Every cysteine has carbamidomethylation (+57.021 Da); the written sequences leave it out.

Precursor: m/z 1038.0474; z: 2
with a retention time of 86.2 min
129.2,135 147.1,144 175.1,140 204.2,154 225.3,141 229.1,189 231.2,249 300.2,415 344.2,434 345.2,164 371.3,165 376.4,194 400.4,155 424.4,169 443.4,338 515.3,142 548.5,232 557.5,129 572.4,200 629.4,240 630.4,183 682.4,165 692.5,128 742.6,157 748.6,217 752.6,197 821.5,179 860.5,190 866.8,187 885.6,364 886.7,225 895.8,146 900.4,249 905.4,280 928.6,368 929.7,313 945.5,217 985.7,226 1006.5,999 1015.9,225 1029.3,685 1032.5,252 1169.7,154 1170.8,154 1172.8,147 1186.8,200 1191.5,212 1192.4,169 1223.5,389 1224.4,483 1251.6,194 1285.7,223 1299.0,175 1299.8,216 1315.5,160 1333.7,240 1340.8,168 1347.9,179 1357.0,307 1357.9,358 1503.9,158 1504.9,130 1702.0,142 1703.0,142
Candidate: (+26)-FGIVEGLM(ox)TTVHSITATQK (0.85)
PTMs: an acetaldehyde adduct on the N-terminus and oxidation on M8
Theoretical neutral mass: 2074.0769 Da
Backbone bonds with an ion: 12 of 18
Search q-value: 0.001
Observed mass: 2074.080 Da
Annotation: 1029.3 -> precursor-H2O 2+ | 344.2 -> b3 | 885.6 -> y8 | 443.4 -> b4 | 231.2 -> b2 | 1333.7 -> y12 | 629.4 -> b6 | 548.5 -> y5 | 886.7 -> y8 M+1 | 748.6 -> y7 | 1299.8 -> a12 | 572.4 -> b5 | 1186.8 -> y11 | 752.6 -> y14 2+ | 376.4 -> y3 | 866.8 -> y16 2+ | 1503.9 -> y14 | 742.6 -> b7 | 1169.7 -> y11-NH3 | 147.1 -> y1 | 129.2 -> y1-H2O | 1504.9 -> y14 M+1

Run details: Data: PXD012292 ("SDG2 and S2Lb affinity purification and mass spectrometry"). The sample originates from Arabidopsis thaliana. Sample conditions: material: seedlings; time: 10 days old. Protease: trypsin. The spectra were recorded on Orbitrap Fusion. The fragment scans are low resolution (about ±0.5 m/z).